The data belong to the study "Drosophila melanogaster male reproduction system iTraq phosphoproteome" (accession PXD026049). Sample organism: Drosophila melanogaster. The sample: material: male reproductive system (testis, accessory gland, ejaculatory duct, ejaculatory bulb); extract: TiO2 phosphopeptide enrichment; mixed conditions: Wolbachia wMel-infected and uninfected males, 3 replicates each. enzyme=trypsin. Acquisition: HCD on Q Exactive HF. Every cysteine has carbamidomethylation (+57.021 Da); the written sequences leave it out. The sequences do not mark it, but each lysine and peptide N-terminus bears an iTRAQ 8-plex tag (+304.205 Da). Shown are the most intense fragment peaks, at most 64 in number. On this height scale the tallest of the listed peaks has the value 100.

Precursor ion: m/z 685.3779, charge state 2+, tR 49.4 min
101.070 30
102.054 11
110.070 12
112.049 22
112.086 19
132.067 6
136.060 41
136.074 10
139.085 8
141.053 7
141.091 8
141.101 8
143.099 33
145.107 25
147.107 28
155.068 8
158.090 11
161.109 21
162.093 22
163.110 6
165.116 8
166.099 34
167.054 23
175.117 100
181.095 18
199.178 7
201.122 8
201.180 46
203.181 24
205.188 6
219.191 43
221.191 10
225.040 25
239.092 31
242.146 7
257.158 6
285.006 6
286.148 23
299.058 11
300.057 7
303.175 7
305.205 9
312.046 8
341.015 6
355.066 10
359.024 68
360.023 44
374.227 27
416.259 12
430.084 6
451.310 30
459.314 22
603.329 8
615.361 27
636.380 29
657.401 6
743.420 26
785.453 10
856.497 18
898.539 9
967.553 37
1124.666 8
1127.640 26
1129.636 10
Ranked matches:
1. S(ph)LQQILQR | 99%
Mods: phosphorylation on S1
Chemical formula: C49[13C]7H101N17[15N]O19P
Monoisotopic mass: 1368.7433 Da
Backbone bonds with an ion: 6 of 7
Fragment annotation:
m/z 101.070: immonium Q
m/z 112.086: immonium R-NH3
m/z 158.090: y(1)-NH3
m/z 175.117: y(1)
m/z 286.148: y(2)-NH3
m/z 303.175: y(2)
m/z 416.259: y(3)
m/z 615.361: b(3)-H3PO4
m/z 636.380: prec-H3PO4++
m/z 657.401: y(5)
m/z 743.420: b(4)-H3PO4
m/z 785.453: y(6)
m/z 898.539: y(7)